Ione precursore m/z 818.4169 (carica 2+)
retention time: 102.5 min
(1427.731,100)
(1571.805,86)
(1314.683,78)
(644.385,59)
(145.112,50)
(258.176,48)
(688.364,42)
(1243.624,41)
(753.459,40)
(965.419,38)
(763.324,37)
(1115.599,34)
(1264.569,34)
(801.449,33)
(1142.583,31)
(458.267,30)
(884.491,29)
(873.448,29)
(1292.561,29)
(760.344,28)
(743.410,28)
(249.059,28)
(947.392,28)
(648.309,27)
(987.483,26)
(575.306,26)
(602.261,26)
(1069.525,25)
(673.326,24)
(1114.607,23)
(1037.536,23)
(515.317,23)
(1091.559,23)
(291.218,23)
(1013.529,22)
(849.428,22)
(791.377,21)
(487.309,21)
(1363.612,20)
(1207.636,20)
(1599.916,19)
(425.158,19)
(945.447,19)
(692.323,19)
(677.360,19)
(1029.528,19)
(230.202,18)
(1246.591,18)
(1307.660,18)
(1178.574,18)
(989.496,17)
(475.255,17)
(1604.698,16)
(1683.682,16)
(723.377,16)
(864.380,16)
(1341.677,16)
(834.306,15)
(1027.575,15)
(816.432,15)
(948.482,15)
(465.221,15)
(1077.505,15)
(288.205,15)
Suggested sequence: [iTRAQ4plex]-IAETEMPALM[Oxidation]TIR (about even) or [iTRAQ4plex]-IAETEM[Oxidation]PALMTIR (less likely)
The fragments leave the site open.
Organism: Acidithiobacillus ferrooxidans; Precursor neutral mass: 1634.819 Da
Assigned peaks for the first candidate: 288.205 y2, 948.482 y8, 1178.574 y10, 458.267 b3, 688.364 b5, 987.483 b8, 884.491 y8-CH4SO, 1013.529 y9-CH4SO, 1243.624 y11-CH4SO, 230.202 a1

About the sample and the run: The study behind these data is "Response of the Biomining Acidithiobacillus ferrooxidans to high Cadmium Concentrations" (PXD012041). Source organism: Acidithiobacillus ferrooxidans ATCC 53993. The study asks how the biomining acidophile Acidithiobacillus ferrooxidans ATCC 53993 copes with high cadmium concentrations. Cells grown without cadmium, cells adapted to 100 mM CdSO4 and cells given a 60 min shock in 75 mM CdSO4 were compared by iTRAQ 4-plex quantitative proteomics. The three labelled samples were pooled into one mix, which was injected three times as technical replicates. Experimental condition: strain: ATCC 53993; material: cells; itraq mix: control (114), adapted to 100 mM CdSO4 (115), 60 min shock in 75 mM CdSO4 (116). The protease here was trypsin. MS/MS acquired on TripleTOF 5600.